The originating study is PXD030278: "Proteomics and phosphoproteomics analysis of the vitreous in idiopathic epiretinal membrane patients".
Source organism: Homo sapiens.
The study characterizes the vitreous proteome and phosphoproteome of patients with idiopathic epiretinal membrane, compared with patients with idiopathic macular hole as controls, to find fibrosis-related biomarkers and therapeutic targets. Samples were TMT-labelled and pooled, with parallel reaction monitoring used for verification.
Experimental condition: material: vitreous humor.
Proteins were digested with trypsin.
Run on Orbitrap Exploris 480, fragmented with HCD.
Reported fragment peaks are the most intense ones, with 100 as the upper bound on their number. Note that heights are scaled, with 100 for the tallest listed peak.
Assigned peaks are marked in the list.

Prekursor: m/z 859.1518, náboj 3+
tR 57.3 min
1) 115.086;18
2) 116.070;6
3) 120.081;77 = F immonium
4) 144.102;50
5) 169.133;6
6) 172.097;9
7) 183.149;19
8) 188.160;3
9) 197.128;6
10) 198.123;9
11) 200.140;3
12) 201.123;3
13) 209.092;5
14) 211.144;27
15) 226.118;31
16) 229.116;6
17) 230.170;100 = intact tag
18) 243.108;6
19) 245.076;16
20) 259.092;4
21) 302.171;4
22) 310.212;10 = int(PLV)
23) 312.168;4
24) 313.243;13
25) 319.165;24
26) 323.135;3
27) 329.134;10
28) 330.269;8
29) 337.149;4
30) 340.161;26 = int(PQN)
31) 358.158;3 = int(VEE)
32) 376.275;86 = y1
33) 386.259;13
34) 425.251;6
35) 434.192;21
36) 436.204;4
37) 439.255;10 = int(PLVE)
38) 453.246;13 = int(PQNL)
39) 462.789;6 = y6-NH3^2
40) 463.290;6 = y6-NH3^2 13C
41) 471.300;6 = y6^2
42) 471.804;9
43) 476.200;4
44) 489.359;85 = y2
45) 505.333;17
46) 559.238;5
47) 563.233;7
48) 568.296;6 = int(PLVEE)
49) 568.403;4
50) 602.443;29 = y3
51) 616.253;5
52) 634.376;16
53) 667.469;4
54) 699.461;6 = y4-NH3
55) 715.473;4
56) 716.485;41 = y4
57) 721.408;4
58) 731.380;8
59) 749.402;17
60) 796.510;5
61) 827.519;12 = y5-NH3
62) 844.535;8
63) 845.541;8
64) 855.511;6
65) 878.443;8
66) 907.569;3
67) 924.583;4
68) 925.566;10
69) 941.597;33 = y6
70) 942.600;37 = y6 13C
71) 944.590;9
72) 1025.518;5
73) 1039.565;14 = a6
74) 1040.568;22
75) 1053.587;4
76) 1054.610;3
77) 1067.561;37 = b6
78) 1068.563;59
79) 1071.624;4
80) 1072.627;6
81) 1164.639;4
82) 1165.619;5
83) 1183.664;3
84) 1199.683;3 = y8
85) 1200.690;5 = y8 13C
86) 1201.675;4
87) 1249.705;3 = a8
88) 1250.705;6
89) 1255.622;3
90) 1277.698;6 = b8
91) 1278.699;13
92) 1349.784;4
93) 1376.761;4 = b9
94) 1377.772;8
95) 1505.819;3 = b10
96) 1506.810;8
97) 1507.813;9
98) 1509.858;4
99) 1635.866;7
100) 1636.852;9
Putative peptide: (+229.16)-VFDEFK(+72.02)PLVEEPQNLIK(+229.16)
Estimated probability: 75%